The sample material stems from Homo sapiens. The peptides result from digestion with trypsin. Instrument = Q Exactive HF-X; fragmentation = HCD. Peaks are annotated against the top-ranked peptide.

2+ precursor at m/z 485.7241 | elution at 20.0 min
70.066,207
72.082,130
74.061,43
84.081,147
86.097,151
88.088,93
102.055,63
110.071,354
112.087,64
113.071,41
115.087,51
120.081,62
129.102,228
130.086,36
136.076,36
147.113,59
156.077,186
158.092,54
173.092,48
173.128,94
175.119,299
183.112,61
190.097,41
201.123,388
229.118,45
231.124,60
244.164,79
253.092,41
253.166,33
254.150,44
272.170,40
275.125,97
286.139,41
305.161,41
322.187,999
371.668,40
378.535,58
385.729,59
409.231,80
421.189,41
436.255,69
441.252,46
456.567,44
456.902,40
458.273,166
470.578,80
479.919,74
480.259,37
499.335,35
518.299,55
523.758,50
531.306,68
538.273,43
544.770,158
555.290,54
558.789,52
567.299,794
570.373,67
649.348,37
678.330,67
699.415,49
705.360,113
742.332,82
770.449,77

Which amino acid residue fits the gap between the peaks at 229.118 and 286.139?
The distance between the peaks is 57.021, which fits the residue mass of glycine (G), 57.021.

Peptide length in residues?
8 residues in total.

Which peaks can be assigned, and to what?
ion	m/z
y1	175.119
y3	409.231
y4	538.273
y6	742.332
y6²⁺	371.668
b2	229.118
b3	286.139
y1-NH3	158.092
y6-CH4SO	678.330
a2	201.123
imm P	70.066
imm L/I	86.097
imm E	102.055
imm H	110.071
imm R-NH3	112.087

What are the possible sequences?
#1 DLGM[+15.9949]EPHR (very strong, 99%)
Looks chimeric with: VTAEAVKPR, charge 2, m/z 485.79; its peaks: y2 272.170, y4 499.335, y5 570.373, y6 699.415, y7 770.449